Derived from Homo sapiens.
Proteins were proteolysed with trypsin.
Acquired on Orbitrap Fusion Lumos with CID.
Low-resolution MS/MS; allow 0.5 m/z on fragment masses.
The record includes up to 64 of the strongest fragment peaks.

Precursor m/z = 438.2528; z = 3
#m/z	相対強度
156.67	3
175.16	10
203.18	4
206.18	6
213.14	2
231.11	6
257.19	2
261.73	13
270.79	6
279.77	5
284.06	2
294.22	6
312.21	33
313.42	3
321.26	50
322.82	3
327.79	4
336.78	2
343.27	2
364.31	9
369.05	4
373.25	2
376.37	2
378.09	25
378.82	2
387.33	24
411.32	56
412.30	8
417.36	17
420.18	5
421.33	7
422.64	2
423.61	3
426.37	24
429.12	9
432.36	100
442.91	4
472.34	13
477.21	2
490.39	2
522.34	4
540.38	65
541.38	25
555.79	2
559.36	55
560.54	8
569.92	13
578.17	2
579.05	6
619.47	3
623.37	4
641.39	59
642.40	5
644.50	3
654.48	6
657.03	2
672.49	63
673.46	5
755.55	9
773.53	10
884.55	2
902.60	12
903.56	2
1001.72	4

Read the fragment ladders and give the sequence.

Precursor m/z 438.2528, charge 3+, neutral mass 1311.737 Da.

y series, C-terminal end first, starting from the mass of water plus a proton (19.018):
y1 175.16: +156.14 = R
y2 312.21: +137.05 = H
y3 411.32: +99.11 = V
y4 540.38: +129.06 = E
y5 641.39: +101.01 = T
Between the last y ion and the whole peptide (MH+): 671.35 = residues not identified by this step

b series, N-terminal end first, starting from the mass of a proton (1.007):
b1 343.27: +342.26 = L/I with the terminal +229.16
b2 472.34: +129.07 = E
b3 559.36: +87.02 = S
b4 672.49: +113.13 = L/I
b5 773.53: +101.04 = T
b6 902.60: +129.07 = E
b7 1001.72: +99.12 = V
From the last b ion up to MH+ less water: 293.01 = a gap, perhaps H + R

Match: [TMT6plex]-IESLTEVHR, calculated mass 1311.735 Da. Telling L from I takes more than these masses.

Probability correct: 0.99
Peak annotations:
mz,ion
156.67,y2++
175.16,y1+
206.18,y3++
261.73,y4-H2O++
270.79,y4++
294.22,y2-H2O+
312.21,y2+
321.26,y5++
327.79,b4-H2O++
343.27,b1+
378.09,y6++
387.33,b5++
411.32,y3+
412.30,y3+ M+1
421.33,y7++
432.36,precursor-H2O+++
442.91,b6-H2O++
472.34,b2+
522.34,y4-H2O+
540.38,y4+
559.36,b3+
560.54,b3+ M+1
569.92,b8++
623.37,y5-H2O+
641.39,y5+
642.40,y5+ M+1
654.48,b4-H2O+
672.49,b4+
673.46,b4+ M+1
755.55,b5-H2O+
773.53,b5+
902.60,b6+
903.56,b6+ M+1
1001.72,b7+